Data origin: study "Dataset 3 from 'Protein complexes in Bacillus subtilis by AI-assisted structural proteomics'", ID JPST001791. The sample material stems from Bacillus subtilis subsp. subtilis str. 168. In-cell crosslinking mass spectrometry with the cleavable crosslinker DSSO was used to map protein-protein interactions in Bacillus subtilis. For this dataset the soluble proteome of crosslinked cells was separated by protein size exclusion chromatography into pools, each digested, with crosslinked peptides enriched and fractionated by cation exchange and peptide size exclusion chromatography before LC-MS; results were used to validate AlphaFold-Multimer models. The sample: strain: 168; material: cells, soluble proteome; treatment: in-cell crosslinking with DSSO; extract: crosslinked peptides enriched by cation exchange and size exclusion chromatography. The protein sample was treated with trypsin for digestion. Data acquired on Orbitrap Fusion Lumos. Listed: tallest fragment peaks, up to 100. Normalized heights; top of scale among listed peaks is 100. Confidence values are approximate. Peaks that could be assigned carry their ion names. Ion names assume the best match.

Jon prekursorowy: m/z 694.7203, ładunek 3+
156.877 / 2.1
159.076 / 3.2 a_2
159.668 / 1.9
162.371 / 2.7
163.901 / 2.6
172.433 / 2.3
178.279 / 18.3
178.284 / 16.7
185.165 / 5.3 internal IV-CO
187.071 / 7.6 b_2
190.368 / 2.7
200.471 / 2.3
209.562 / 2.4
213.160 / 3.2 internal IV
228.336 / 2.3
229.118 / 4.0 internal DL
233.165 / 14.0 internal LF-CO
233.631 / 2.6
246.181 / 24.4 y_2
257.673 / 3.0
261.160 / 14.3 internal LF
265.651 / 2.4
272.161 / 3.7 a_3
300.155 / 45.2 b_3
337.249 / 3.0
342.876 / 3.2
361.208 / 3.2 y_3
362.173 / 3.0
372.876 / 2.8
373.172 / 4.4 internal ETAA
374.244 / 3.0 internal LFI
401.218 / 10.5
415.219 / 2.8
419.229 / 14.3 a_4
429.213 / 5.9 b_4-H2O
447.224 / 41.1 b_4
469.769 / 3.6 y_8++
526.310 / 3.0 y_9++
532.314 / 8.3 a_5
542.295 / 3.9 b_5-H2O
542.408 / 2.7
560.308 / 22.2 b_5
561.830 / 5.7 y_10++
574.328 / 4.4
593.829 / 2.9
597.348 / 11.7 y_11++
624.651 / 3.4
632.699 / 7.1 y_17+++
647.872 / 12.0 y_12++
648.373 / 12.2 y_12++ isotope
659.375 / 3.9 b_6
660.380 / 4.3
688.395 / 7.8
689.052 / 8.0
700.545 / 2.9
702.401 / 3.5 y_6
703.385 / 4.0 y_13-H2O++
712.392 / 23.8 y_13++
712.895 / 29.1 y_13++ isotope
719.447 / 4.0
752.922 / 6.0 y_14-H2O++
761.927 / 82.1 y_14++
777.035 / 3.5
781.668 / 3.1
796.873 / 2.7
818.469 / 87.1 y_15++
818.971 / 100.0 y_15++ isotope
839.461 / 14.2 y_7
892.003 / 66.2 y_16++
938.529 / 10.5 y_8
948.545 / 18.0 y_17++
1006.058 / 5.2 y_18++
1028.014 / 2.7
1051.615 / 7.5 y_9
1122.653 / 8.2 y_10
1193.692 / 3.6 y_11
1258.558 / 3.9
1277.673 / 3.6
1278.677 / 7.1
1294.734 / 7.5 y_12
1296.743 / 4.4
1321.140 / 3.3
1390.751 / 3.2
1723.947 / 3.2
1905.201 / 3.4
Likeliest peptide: ADLFIVETAALVHDLIDVK
Match confidence: very high, 99%
Close rivals: none
Mods: none; Molecular formula: C96H156N22O29; Calculated mass: 2081.1409 Da; Mass error: -0.9 ppm; Share of listed intensity explained: 82%; Bond coverage: 15 of 18; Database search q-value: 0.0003; Protein's organism: Bacillus subtilis; Measured neutral mass: 2081.139 Da; Order not fixed by the main ion series: D14-I16, V18-K19